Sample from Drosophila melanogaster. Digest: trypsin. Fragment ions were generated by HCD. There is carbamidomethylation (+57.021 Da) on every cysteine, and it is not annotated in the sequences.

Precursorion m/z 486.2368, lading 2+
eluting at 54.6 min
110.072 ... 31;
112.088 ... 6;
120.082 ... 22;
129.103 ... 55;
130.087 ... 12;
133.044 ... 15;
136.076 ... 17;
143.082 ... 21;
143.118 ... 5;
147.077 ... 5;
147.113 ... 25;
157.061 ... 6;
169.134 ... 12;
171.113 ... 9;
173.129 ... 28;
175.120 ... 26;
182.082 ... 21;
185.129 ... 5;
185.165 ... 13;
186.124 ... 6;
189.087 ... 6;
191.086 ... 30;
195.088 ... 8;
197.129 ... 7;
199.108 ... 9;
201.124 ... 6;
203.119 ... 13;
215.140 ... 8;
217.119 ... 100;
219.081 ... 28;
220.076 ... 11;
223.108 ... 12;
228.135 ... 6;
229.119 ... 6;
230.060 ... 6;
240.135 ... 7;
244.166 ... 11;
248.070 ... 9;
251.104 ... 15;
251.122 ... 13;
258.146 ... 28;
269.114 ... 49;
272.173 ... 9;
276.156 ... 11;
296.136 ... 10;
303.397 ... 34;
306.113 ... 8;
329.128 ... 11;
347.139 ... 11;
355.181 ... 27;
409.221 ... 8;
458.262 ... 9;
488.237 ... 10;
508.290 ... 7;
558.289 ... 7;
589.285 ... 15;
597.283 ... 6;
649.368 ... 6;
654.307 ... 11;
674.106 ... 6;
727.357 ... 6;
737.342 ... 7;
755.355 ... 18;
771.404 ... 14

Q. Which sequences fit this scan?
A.
1. CSVIHGTPT, 0.98

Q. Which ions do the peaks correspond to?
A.
  217.119 y2
  248.070 b2
  347.139 b3
  597.283 b5
  654.307 b6
  755.355 b7
  199.108 y2-H2O
  230.060 b2-H2O
  329.128 b3-H2O
  737.342 b7-H2O
  133.044 a1
  220.076 a2
  727.357 a7
  296.136 int. HGT
  409.221 int. IHGT
  110.072 Imm-H